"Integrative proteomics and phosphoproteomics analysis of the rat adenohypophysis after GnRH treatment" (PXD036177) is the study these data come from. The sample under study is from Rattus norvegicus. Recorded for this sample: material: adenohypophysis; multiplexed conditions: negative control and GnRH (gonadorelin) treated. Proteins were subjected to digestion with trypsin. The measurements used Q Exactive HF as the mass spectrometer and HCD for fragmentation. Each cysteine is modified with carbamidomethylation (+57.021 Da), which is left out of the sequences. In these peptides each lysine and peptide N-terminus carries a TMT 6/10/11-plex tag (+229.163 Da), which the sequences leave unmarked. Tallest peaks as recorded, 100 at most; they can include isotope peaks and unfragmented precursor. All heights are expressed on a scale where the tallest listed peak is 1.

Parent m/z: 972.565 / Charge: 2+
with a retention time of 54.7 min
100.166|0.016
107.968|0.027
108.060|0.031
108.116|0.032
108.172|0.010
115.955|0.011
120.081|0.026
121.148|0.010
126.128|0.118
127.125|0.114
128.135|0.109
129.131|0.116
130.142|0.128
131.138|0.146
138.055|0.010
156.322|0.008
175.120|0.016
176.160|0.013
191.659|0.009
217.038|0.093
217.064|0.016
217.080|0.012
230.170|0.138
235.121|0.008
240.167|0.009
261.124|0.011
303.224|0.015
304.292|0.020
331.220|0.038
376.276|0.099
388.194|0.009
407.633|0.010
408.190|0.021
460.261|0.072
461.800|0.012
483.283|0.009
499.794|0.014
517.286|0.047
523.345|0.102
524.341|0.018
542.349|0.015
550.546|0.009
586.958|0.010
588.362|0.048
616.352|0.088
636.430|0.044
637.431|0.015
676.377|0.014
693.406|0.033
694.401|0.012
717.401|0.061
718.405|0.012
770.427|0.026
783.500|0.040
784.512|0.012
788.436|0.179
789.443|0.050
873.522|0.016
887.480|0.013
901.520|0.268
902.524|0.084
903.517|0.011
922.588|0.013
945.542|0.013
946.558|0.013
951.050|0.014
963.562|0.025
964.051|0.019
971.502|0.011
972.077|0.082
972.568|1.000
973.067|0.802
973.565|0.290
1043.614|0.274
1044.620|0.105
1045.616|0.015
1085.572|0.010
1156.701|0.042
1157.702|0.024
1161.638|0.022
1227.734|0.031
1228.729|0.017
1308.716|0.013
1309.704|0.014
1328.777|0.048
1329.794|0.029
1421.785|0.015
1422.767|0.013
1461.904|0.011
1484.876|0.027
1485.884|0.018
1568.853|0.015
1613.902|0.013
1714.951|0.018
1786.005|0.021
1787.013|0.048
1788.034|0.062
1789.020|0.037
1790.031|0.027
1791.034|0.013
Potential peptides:
* TEGVTALPYFLFK: 0.99
Chemical formula: C89[13C]8H148N16[15N]2O23 | Theoretical neutral mass: 1943.1174 Da | Share of listed intensity explained: 83% | Bonds covered: 12 of 12 | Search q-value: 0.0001 | Source protein: Ubiquitin-like modifier-activating enzyme ATG7 (Atg7, Q641Y5) | Location: 186-198 | Protein's organism: Rattus norvegicus | Residues the ladder does not order: none
Interpreted peaks:
120.081 → immonium F
126.128 → reporter ion
127.125 → reporter ion
128.135 → reporter ion
129.131 → reporter ion
130.142 → reporter ion
131.138 → reporter ion
230.170 → intact tag
261.124 → internal PY
303.224 → a1
331.220 → b1
376.276 → y1
408.190 → internal PYF
460.261 → b2
517.286 → b3
523.345 → y2
616.352 → b4
636.430 → y3
637.431 → y3 iso1
717.401 → b5
718.405 → b5 iso1
770.427 → b6-H2O
783.500 → y4
788.436 → b6
789.443 → b6 iso1
873.522 → a7
901.520 → b7
902.524 → b7 iso1
946.558 → y5
963.562 → precursor-H2O++
964.051 → precursor-NH3++
972.568 → precursor++
973.067 → precursor++ iso1
973.565 → precursor++ iso2
1043.614 → y6
1044.620 → y6 iso1
1045.616 → y6 iso2
1156.701 → y7
1157.702 → y7 iso1
1161.638 → b9
1227.734 → y8
1228.729 → y8 iso1
1308.716 → b10
1328.777 → y9
1421.785 → b11
1484.876 → y11
1485.884 → y11 iso1
1568.853 → b12
1613.902 → y12